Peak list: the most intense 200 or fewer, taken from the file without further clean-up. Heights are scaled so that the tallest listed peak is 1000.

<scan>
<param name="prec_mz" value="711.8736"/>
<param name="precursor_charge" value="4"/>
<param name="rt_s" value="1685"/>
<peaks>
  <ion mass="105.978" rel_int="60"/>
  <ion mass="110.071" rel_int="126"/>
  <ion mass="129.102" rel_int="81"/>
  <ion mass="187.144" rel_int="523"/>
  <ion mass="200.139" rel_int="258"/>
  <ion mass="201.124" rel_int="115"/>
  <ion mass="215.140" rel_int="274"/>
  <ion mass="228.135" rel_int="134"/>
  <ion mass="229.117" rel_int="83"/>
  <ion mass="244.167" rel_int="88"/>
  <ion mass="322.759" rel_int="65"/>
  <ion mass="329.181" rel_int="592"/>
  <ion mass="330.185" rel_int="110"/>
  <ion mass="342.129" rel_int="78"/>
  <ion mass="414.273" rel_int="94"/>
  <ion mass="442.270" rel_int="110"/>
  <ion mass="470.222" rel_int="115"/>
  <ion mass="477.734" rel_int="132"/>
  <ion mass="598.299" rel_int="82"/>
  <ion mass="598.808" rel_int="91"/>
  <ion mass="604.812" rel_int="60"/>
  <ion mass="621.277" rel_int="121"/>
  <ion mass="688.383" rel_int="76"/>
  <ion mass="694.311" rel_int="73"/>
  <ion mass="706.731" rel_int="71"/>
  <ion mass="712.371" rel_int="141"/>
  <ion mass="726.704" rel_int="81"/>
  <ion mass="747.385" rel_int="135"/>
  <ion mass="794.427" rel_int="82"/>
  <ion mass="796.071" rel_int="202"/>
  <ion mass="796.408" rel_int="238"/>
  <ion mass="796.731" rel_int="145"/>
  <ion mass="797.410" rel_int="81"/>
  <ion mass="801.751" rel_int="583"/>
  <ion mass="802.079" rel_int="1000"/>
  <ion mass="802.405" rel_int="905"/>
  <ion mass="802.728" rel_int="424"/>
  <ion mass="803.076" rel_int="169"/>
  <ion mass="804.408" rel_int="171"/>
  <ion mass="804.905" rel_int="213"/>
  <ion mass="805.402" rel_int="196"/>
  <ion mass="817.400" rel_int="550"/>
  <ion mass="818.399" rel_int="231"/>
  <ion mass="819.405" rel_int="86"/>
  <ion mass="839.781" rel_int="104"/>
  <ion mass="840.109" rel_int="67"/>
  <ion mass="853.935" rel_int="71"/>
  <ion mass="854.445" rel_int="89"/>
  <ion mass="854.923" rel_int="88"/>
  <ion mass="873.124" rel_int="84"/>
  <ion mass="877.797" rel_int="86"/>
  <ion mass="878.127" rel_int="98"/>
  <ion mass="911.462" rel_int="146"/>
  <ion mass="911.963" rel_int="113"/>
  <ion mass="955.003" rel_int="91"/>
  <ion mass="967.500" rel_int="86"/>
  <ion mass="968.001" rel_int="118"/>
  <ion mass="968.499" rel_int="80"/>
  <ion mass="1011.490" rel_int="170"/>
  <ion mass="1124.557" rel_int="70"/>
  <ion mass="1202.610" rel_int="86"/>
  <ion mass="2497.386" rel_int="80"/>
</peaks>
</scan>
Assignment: TLNIPEDKLNVNGGAIALGHPVGASGC(pam)R 0.35
Measured neutral mass: 2843.465 Da
Peak labels:
621.277: y6
817.400: y8
477.734: y9(2+)
1011.490: y10
1124.557: y11
598.299: y12(2+)
747.385: y16(2+)
804.408: y17(2+)
853.935: y18(2+)
967.500: y20(2+)
801.751: y24(3+)
215.140: b2
329.181: b3
442.270: b4
187.144: a2
414.273: a4
200.139: int LN-28
228.135: int LN
342.129: int PED
470.222: int PEDK
110.071: immonium H
330.185: b3 isotope
802.079: y24(3+) isotope
804.905: y17(2+) isotope
805.402: y17(2+) 2nd isotope
818.399: y8 isotope
819.405: y8 2nd isotope
968.001: y20(2+) isotope
968.499: y20(2+) 2nd isotope

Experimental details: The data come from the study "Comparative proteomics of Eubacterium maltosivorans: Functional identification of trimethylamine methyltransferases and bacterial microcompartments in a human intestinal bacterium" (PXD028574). The sample analysed here came from Eubacterium maltosivorans. The proteins had been digested by trypsin. The mass spectrometer used was Orbitrap Exploris 480, with HCD as the fragmentation method.